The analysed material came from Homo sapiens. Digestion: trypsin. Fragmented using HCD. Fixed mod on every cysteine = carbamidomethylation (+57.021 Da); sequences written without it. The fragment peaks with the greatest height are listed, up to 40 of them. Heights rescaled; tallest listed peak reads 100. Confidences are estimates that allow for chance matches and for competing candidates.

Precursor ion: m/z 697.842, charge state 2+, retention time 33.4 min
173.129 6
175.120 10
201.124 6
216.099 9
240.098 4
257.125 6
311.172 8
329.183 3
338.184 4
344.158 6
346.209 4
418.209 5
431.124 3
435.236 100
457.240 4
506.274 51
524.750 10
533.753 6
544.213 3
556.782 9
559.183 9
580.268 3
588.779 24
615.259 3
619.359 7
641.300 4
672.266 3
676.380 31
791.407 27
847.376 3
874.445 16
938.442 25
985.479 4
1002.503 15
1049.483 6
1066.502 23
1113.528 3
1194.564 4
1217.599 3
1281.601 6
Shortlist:
1) ISQQM[Oxidation]DGLAPYR, probability 99%
Share of listed intensity explained: 89%; Bonds covered: 11 of 11; Species: Homo sapiens; Stretches of unproven order: none
Labelled peaks: 435.236 y3+ | 506.274 y4+ | 676.380 y6+ | 791.407 y7+ | 938.442 y8+ | 588.779 y10-H2O++ | 1066.502 y9+ | 874.445 y8-CH4SO+ | 1002.503 y9-CH4SO+ | 175.120 y1+ | 524.750 y9-H2O++ | 216.099 internal SQ | 311.172 b3-H2O+ | 619.359 y5+ | 1049.483 y9-NH3+ | 1281.601 y11+ | 344.158 internal SQQ | 257.125 internal QQ | 201.124 b2+ | 533.753 y9++ | 173.129 a2+ | 418.209 y3-NH3+ | 641.300 y11++ | 457.240 b4+ | 1194.564 y10+ | 338.184 y2+ | 329.183 b3+ | 1217.599 y11-CH4SO+